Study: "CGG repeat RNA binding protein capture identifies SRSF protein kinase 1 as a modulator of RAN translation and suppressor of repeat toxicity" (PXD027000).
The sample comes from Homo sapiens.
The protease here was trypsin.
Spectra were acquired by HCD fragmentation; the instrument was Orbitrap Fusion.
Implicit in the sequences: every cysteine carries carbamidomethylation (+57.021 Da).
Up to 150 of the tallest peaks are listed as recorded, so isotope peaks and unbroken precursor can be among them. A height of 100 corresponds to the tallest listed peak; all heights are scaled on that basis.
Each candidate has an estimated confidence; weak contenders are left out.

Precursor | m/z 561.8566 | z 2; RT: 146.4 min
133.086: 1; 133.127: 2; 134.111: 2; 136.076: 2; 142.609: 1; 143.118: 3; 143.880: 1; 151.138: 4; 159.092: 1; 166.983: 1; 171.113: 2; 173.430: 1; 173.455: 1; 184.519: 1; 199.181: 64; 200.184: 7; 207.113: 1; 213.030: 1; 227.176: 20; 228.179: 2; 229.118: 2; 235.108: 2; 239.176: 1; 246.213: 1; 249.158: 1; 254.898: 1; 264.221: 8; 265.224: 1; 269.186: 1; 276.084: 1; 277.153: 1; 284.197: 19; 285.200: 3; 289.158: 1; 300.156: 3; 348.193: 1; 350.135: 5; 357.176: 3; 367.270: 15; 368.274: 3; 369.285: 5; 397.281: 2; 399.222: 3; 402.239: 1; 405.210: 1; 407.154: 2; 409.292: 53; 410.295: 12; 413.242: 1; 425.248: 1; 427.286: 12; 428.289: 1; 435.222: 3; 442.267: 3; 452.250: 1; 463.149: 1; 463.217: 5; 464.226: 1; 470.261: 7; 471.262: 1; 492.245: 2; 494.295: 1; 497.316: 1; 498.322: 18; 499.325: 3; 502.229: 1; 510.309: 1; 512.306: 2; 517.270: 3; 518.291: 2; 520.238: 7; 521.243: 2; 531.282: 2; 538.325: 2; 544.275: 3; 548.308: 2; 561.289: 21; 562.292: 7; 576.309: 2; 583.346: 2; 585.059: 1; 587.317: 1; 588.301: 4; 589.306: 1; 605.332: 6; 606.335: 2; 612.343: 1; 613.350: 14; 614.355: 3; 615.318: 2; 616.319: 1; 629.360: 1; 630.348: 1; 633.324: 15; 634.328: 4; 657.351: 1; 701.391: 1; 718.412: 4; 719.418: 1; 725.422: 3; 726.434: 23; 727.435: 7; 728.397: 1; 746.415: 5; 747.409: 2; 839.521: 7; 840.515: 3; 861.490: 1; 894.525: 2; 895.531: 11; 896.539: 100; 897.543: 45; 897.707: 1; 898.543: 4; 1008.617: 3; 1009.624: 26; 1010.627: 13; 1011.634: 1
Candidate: ILGLLDAYLK[+4.0251] [near certain, 99%]
Modified residues: a SILAC label on K10
Molecular formula: C54H87[2H]4N11O14
Monoisotopic mass: 1121.6998 Da
Precursor mass error: -1.0 ppm
Matched intensity: 63%
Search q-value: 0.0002
Source protein: Elongation factor 1-gamma (EEF1G, P26641)
Neutral mass: 1121.699 Da
Residues whose order the peaks leave open: none
Assigned peaks: 896.539: y(8) | 199.181: a(2) | 897.543: y(8) 13C | 1009.624: y(9) | 726.434: y(6) | 227.176: b(2) | 284.197: b(3) | 498.322: y(4) | 613.350: y(5) | 1010.627: y(9) 13C | 427.286: y(3) | 264.221: y(2) | 727.435: y(6) 13C | 839.521: y(7) | 200.184: a(2) 13C | 463.217: int LDAY | 350.135: int DAY | 369.285: a(4) | 151.138: y(1) | 898.543: y(8) 13C2 | 399.222: int GLLD | 300.156: int LDA | 499.325: y(4) 13C | 614.355: y(5) 13C | 285.200: b(3) 13C | 143.118: int LG-CO | 171.113: int LG | 136.076: immonium Y | 235.108: int AY | 133.127: y(1)-H2O | 228.179: b(2) 13C | 134.111: y(1)-NH3 | 397.281: b(4) | 229.118: int LD | 348.193: int AYL | 428.289: y(3) 13C | 413.242: int LLDA | 249.158: int YL-CO | 1011.634: y(9) 13C2 | 277.153: int YL | 246.213: y(2)-H2O | 207.113: int AY-CO | 265.224: y(2) 13C